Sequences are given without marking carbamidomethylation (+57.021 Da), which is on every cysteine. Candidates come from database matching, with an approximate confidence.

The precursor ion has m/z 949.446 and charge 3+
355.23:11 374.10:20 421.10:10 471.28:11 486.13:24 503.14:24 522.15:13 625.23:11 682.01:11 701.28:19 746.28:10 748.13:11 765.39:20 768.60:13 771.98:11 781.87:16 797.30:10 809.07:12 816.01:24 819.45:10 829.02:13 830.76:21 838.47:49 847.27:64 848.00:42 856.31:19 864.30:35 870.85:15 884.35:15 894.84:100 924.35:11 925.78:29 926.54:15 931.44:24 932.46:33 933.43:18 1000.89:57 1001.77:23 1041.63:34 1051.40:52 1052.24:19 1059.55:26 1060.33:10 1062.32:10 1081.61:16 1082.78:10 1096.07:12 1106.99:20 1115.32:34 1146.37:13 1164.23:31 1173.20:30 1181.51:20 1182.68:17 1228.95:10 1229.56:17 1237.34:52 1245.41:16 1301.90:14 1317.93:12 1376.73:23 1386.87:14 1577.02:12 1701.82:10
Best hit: DEEEDQTLVNLDTYTSDLHFQISK[Label:13C(6)] (confidence 0.90)
Modifications: a heavy SILAC label on K24
Chemical formula: C116[13C]6H186N30O48
Calculated monoisotopic mass: 2845.3237 Da
Share of listed intensity explained: 42%
Bonds covered: 10 of 23
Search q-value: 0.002
Protein match: Heterogeneous nuclear ribonucleoprotein U-like protein 2 (Hnrnpul2, Q00PI9)
Species: Mus musculus
Stretches of unproven order: D1-E2, L8-V9, N10-Y14, S16-L18, H19-K24
Annotation: 374.10 -> b3, 503.14 -> b4, 701.28 -> b12^2 or y18^3, 746.28 -> b6, 765.39 -> y6, 771.98 -> y13-H2O^2, 847.27 -> b7, 884.35 -> b15^2, 894.84 -> y15^2, 1000.89 -> y17^2, 1041.63 -> b18^2, 1051.40 -> y18^2, 1059.55 -> b9, 1115.32 -> y19^2, 1181.51 -> y10, 1182.68 -> y10 isotope, 1237.34 -> y21^2, 1301.90 -> y22^2

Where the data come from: Organism: Mus musculus. Conditions of this sample: treatment: pulsed SILAC heavy lysine diet. Proteins were digested with trypsin. Fragmentation: CID. Fragment masses are of low resolution, good to about 0.5 m/z.